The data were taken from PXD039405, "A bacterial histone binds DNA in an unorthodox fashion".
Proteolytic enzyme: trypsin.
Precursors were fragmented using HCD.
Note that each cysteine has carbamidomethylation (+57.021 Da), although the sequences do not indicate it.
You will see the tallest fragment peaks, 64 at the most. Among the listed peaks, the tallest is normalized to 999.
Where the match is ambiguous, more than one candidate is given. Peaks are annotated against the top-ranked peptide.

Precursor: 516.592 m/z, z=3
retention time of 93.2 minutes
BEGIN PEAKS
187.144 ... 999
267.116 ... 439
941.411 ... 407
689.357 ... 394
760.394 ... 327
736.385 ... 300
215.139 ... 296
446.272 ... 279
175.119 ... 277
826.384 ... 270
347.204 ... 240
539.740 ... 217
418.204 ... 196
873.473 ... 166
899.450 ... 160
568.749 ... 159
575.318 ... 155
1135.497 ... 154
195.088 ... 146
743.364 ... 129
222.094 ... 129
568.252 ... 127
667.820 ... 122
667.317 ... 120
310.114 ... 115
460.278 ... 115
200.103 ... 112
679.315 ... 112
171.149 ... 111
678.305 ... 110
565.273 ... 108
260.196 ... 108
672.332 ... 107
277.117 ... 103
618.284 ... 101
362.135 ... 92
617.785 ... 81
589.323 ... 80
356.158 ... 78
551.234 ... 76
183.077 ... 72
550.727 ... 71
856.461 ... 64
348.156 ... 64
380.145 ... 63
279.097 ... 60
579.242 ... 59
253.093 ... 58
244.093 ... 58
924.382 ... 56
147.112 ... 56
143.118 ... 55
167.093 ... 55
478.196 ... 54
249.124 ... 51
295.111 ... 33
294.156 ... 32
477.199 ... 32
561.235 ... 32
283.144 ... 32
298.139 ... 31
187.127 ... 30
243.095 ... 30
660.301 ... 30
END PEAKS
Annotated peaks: {"175.119": "y1", "418.204": "y4", "565.273": "y5", "283.144": "y5(2+)", "679.315": "y6", "826.384": "y7", "941.411": "y8", "539.740": "y9(2+)", "1135.497": "y10", "568.252": "y10(2+)", "617.785": "y11(2+)", "667.317": "y12(2+)", "215.139": "b2", "924.382": "y8-17", "187.144": "a2", "244.093": "internal GAD", "294.156": "internal VGH", "310.114": "internal GHD", "568.749": "y10(2+)+i", "618.284": "y11(2+)+i", "667.820": "y12(2+)+i"}
Proposed sequence: TLVVGHDFNFGADR
Confidence: very strong
Next best: none
Molecular formula: C69H102N20O21
Monoisotopic mass: 1546.7528 Da
Explained intensity: 45%
Bond coverage: 10 of 13
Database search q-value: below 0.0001
Source protein: Riboflavin biosynthesis protein (B9G79_11305, A0A1Z3N9L5)
Neutral mass: 1546.754 Da
Likely also present: MYFEAELK (2+), giving y1 147.112, y2 260.196, b2 295.111, y4 460.278, y5 589.323, y6 736.385, y7 899.450